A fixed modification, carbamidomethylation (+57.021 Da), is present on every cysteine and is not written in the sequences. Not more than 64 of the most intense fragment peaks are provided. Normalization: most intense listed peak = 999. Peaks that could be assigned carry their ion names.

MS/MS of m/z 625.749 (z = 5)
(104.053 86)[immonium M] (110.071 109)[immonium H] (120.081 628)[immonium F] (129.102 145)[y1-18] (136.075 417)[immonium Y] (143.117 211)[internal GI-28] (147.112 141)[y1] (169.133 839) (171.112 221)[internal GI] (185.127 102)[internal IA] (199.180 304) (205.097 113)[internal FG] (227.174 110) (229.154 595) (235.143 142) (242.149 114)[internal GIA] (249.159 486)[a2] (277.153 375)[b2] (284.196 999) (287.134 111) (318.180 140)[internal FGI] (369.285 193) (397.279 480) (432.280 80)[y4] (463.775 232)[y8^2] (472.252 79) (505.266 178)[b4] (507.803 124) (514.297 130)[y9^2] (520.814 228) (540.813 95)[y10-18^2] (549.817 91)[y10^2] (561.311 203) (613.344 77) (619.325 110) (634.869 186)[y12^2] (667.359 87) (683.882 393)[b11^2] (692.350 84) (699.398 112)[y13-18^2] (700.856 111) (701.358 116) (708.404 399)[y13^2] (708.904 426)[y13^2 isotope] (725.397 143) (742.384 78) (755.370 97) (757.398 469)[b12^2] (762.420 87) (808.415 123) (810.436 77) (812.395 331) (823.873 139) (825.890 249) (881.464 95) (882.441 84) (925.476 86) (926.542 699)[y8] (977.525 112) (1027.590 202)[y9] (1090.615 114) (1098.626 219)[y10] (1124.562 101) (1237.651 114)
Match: IYIDKKYETVIM[+15.9949]PVFGIATPFHIATIK - probable, 90%
Modified residues: oxidation on M12
Theoretical neutral mass: 3123.7083 Da
Share of listed intensity explained: 51%
Cleavages seen: 11 of 26
Protein match: FACT complex subunit SPT16 (SUPT16H, Q9Y5B9)
Taxon: Homo sapiens
Neutral mass: 3123.709 Da
Residues the ladder does not order: I1-Y2, I3-D4, K5-I11, P13-V14, G16-I17, P20-I23, A24-I26

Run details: organism=Homo sapiens. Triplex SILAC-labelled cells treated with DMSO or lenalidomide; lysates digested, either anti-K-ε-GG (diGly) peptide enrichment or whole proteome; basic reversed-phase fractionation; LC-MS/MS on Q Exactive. Conditions of this sample: extract: whole proteome; method: triplex SILAC (light/medium/heavy), basic reversed-phase fractionation, Q Exactive; silac mix: light lenalidomide 1 uM, medium lenalidomide 10 uM, heavy DMSO; fraction: 14. The enzyme used for digestion was trypsin. For these spectra the fragmentation method was HCD.